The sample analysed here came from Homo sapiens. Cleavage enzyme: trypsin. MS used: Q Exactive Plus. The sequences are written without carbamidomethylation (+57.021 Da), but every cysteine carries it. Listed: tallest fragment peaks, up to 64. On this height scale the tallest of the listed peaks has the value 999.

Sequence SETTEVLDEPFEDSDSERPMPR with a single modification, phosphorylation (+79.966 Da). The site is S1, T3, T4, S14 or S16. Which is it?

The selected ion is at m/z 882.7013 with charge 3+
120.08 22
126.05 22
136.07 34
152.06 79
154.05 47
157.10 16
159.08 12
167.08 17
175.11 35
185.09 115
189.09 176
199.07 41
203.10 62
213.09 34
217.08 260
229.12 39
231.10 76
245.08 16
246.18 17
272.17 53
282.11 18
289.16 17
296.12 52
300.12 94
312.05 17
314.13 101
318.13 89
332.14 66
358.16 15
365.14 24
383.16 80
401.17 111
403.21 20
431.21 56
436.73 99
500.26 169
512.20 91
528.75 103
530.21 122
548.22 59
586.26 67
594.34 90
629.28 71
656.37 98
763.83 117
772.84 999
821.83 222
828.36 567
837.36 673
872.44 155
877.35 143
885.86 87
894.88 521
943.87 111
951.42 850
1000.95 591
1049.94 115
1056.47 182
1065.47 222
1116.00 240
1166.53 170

The observation of y7(2+) at 436.73 and y7 at 872.44 is consistent with S14 and inconsistent with S16. A fit to y13(2+) at 821.83, y15(2+) at 943.87 and y17(2+) at 1049.94 is obtained with S14 and not with T4. Looking at y13(2+) at 821.83, y15(2+) at 943.87 and y17(2+) at 1049.94, the match is with S14, not with T3. Localized to S14: SETTEVLDEPFEDS[Phospho]DSERPMPR.

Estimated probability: 0.98
Fragment assignments: y13-98(2+) (772.84); y16-98(2+) (951.42); y14-98(2+) (837.36); y17-98(2+) (1000.95); y15-98(2+) (894.88); b2 (217.08); y19-98(2+) (1116.00); y18-98(2+) (1065.47); y13(2+) (821.83); a2 (189.09); y20-98(2+) (1166.53); y4 (500.26); y7 (872.44); y14-18(2+) (877.35); b5-18 (530.21); internal TT-18 (185.09); y17(2+) (1049.94); b4-18 (401.17); y15(2+) (943.87); y9-98(2+) (528.75); internal ETT-18 (314.13); y7(2+) (436.73); y5 (656.37); b3-18 (300.12); b3 (318.13); internal ET (231.10); b6-18 (629.28); y10-98(2+) (586.26); internal ETT (332.14); internal TT (203.10); b5 (548.22); y2 (272.17); b2-18 (199.07); internal EV (229.12); internal ET-18 (213.09); imm(F) (120.08); y3 (403.21); internal DE (245.08); internal LDE (358.16)